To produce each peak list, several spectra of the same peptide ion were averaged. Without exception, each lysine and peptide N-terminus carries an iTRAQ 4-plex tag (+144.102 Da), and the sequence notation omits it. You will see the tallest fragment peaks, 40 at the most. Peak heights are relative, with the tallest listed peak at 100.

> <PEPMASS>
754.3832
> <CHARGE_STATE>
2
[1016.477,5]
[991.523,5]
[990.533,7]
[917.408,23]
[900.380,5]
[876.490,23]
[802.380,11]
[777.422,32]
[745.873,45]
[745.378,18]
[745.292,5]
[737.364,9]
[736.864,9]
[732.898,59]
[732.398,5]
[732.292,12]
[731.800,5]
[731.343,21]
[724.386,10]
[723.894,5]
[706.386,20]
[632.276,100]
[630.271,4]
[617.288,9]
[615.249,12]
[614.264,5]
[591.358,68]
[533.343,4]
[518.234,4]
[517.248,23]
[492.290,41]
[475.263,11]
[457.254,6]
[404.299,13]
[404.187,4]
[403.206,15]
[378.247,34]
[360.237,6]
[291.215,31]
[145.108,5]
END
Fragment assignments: 291.22 y1+, 378.25 y2+, 492.29 y3+, 591.36 y4+, 706.39 y5+, 777.42 y6+, 876.49 y7+, 991.52 y8+, 403.21 b3+, 517.25 b4+, 632.28 b5+, 731.34 b6+, 802.38 b7+, 917.41 b8+, 1016.48 b9+, 360.24 y2-H2O+, 475.26 y3-NH3+, 614.26 b5-H2O+, 615.25 b5-NH3+, 900.38 b8-NH3+, 745.38 parent-H2O++, 745.87 parent-NH3++, 145.11 whole tag
Sequence: GSNNDVADVNSK (99%)
Molecular formula: C55[13C]6H102N18[15N]2O24; Monoisotopic mass: 1506.7518 Da

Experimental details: Species sampled: Plasmodium falciparum. Fragmentation was done with HCD.